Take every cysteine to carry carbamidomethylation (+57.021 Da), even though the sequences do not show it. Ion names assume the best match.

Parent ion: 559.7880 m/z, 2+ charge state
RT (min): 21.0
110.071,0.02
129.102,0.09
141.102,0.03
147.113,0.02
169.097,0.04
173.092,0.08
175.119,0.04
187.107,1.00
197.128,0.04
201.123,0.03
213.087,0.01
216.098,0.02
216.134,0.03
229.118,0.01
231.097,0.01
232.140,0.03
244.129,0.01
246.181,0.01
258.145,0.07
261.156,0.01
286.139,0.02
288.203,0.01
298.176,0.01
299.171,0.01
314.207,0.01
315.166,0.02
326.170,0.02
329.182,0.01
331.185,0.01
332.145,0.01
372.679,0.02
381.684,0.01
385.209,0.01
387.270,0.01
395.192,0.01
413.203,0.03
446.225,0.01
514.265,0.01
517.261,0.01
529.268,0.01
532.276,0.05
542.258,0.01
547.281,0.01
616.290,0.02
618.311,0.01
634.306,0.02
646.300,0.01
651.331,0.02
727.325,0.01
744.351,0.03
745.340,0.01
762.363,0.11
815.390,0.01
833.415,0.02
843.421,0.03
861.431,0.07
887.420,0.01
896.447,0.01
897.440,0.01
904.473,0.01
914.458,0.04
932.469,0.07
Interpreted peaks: 187.11 -> y2, 258.15 -> y3, 216.13 -> b2, 446.23 -> b4, 634.31 -> b6, 762.36 -> b7, 381.68 -> b7 2+, 861.43 -> b8, 932.47 -> b9, 169.10 -> y2-H2O, 299.17 -> b3-H2O, 616.29 -> b6-H2O, 744.35 -> b7-H2O, 745.34 -> b7-NH3, 372.68 -> b7-H2O 2+, 843.42 -> b8-H2O, 914.46 -> b9-H2O, 904.47 -> a9, 213.09 -> int TE-H2O, 216.10 -> int SQ, 231.10 -> int TE, 315.17 -> int SQV, 332.15 -> int TET
Best match: SKTETSQVAPA
Assignment confidence: 0.99
Modifications: none
Calculated monoisotopic mass: 1117.5615 Da
Intensity explained: 66%
Cleavages seen: 6 of 10
Protein match: Rhodopsin (RHO, P02699)
Organism: Bos taurus
Observed mass: 1117.561 Da
Specificity: one end was not made by the enzyme
Order not shown by the fragments: S1-K2, T3-E4, T5-S6, P10-A11

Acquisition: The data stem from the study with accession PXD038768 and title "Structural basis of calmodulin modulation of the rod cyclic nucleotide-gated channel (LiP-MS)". Source species: Bos taurus. Limited proteolysis coupled to mass spectrometry (LiP-MS) was used to map structural changes in the rod cyclic nucleotide-gated channel when it binds calmodulin, directly in native bovine rod outer segment membranes. Membrane suspensions were incubated with increasing amounts of calmodulin (0-3 ug) and briefly digested with proteinase K (LiP), or mock-treated with water as trypsin-only controls, in quadruplicates. The sample: material: rod outer segment membranes. Proteins were digested with trypsin. The fragmentation method was HCD, and the measurements were made on Orbitrap Exploris 480.